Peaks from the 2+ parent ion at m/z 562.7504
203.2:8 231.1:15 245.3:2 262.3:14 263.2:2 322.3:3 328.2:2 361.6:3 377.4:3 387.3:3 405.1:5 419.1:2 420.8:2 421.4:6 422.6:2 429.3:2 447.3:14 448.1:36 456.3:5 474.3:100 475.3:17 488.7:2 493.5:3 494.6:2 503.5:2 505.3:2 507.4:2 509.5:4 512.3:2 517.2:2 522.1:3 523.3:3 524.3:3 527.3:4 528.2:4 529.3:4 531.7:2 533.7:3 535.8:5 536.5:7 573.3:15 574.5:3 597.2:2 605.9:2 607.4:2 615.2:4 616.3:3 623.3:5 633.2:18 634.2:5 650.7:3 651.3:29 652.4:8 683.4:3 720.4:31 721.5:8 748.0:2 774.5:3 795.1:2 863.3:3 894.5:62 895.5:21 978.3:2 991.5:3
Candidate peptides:
1. TEC(pam)FVPDDK | highly likely, 90%
Precursor error: +0.6 ppm; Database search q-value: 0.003; Observed mass: 1123.486 Da; Residues the ladder does not order: P6-D7, D8-K9
Assignments:
- y4, 474.3
- y7, 894.5
- y7^2, 448.1
- y6, 720.4
- b5, 651.3
- y7 iso1, 895.5
- b5-18, 633.2
- y4 iso1, 475.3
- y5, 573.3
- b2, 231.1
- y2, 262.3
- y6 iso1, 721.5
- b5 iso1, 652.4
- a2, 203.2
- y4-18, 456.3
- b3, 405.1
- a5, 623.3
- b5-18 iso1, 634.2
- y5 iso1, 574.5
- b3-18, 387.3
- y8^2, 512.3

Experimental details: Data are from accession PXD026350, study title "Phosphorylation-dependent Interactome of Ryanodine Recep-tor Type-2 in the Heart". Species of origin: Mus musculus. Sample details: material: heart ventricle lysate; treatment: IgG isotype control antibody. The proteins were cleaved with trypsin. The instrument was LTQ Orbitrap Discovery, and the fragmentation method was CID. Fragment tolerance: 0.5 m/z.